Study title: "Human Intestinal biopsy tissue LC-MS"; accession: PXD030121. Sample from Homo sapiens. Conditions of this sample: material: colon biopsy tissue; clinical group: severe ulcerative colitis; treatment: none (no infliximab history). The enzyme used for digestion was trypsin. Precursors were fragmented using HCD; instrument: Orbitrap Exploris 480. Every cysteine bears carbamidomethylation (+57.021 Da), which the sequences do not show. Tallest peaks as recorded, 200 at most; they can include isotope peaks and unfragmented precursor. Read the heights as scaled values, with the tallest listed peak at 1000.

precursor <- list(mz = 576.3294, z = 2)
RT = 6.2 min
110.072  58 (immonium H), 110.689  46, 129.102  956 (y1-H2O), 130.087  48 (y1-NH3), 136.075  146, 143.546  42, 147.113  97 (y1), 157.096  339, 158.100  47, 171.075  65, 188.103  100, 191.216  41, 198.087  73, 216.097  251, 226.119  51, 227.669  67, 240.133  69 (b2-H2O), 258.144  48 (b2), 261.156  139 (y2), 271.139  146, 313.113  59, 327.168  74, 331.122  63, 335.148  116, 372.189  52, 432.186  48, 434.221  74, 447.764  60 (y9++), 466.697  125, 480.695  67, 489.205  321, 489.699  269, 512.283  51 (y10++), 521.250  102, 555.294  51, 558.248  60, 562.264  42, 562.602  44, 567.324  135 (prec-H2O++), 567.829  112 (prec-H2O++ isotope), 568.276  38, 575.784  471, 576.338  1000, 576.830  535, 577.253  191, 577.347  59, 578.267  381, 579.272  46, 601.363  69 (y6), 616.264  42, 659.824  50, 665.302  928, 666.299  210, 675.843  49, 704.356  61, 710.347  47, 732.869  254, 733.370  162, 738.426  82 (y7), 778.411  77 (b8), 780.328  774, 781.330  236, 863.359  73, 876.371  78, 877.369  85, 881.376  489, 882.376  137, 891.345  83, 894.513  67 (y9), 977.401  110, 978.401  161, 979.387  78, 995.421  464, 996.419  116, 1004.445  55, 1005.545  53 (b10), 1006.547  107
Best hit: KEGVHGGLINK [85%]
Modified residues: none | Formula: C50H86N16O15 | Taxon: Homo sapiens | Neutral mass: 1150.644 Da | Cleavage: one end was not made by the enzyme